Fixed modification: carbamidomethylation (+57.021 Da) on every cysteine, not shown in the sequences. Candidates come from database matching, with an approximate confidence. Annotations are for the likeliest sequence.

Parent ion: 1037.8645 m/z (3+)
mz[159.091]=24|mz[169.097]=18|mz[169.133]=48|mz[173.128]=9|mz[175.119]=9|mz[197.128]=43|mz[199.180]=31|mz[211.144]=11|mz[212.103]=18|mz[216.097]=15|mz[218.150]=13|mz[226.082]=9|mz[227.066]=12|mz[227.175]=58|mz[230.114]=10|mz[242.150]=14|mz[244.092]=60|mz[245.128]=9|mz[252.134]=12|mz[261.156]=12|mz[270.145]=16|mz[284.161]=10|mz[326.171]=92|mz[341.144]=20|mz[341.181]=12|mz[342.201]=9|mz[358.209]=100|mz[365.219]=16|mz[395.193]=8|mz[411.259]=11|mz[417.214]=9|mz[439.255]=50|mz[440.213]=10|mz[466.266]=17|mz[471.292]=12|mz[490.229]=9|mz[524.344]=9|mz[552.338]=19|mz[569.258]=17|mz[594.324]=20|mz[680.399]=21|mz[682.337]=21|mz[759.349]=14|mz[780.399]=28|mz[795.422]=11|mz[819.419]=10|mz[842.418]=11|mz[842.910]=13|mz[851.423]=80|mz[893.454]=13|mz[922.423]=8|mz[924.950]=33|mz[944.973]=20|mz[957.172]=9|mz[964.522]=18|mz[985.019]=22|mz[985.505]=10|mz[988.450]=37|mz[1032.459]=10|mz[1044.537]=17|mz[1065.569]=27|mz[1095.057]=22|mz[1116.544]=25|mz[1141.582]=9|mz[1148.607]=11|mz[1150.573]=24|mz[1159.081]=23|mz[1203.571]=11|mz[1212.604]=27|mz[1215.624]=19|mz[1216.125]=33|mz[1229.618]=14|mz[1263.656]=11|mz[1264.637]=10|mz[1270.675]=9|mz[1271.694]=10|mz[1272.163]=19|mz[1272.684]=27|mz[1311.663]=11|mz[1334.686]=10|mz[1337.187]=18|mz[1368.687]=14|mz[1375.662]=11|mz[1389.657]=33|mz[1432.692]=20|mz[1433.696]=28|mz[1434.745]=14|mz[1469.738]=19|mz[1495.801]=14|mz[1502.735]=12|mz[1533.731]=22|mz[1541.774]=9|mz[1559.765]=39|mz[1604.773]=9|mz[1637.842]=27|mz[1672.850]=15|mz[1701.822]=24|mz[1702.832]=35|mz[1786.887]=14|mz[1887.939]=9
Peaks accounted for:
  261.156 y2
  358.209 y3
  471.292 y4
  988.450 y9
  1116.544 y10
  1229.618 y11
  1389.657 y12
  1502.735 y13
  1559.765 y14
  1672.850 y15
  1786.887 y16
  1887.939 y17
  1044.537 y19++
  1095.057 y20++
  1159.081 y21++
  1215.624 y22++
  1272.163 y23++
  1434.745 y26++
  244.092 b2
  341.144 b3
  440.213 b4
  569.258 b5
  682.337 b6
  795.422 b7
  341.181 y3-NH3
  1212.604 y11-NH3
  1541.774 y14-H2O
  1150.573 y21-NH3++
  1263.656 y23-NH3++
  226.082 b2-H2O
  227.066 b2-NH3
  1368.687 b25-H2O++
  216.097 a2
  326.171 internal-PVE
  342.201 internal-VEL
  439.255 internal-PVEL
  552.338 internal-PVELL
  680.399 internal-PVELLQ
  1216.125 y22++ isotope
Call: DQPVELLQTSLTNLGICIKGGNCELPNK (prob. 0.99)
Mods: only the fixed ones | Formula: C132H223N37O45S2 | Monoisotopic mass: 3110.5740 Da | Precursor error: -0.8 ppm | Matched intensity: 45% | Bonds covered: 20 of 27 | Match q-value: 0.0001 | Taxon: Drosophila melanogaster | Residues the ladder does not order: D1-Q2, S10-L11, G20-E24, N27-K28

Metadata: Material from Drosophila melanogaster was analysed. Experimental condition: material: ovary; genotype: transgenic Zucchini-TurboID; treatment: bait: Zucchini-TurboID; extract: streptavidin-enriched biotinylated peptides. The peptides come from proteins digested with trypsin. Fragment spectra were generated by HCD and measured on Orbitrap Eclipse.